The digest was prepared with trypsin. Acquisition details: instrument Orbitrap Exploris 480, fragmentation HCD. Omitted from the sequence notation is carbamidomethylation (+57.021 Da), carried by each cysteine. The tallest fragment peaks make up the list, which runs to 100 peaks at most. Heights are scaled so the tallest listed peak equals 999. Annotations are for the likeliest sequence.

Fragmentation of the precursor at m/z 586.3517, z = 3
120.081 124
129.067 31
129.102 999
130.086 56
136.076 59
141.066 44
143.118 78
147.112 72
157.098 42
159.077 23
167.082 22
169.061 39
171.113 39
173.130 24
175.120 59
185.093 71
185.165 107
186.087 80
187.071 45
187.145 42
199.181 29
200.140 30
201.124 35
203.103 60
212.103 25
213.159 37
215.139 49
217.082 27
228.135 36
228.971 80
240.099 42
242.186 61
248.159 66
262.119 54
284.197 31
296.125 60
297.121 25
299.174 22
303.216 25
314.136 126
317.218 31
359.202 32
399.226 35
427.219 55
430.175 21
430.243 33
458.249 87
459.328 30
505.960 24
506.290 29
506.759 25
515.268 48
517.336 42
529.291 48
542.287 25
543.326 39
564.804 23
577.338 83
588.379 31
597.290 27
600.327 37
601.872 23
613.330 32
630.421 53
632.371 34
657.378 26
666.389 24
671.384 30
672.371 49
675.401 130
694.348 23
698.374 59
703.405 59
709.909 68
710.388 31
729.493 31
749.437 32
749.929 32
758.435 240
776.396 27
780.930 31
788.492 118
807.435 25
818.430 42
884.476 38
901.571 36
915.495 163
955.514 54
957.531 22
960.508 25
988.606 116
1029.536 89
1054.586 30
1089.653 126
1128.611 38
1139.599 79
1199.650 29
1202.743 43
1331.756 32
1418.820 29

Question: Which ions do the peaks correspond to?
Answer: 129.10 y1-H2O+, 130.09 y1-NH3+, 147.11 y1+, 242.19 b2+, 296.13 int PSE-H2O, 314.14 int PSE, 317.22 y3+, 427.22 int PSEL, 459.33 y4+, 505.96 y14+++, 506.29 y14+++ M+1, 588.38 y5+, 601.87 y11++, 657.38 y12-H2O++, 666.39 y12++, 675.40 y6+, 709.91 y13++, 749.44 b14++, 749.93 y14-NH3++, 758.44 y14++, 788.49 y7+, 901.57 y8+, 988.61 y9+, 1089.65 y10+, 1202.74 y11+, 1331.76 y12+, 1418.82 y13+

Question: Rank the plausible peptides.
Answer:
1) LKPSELTSLISEK(me)GLK [85%]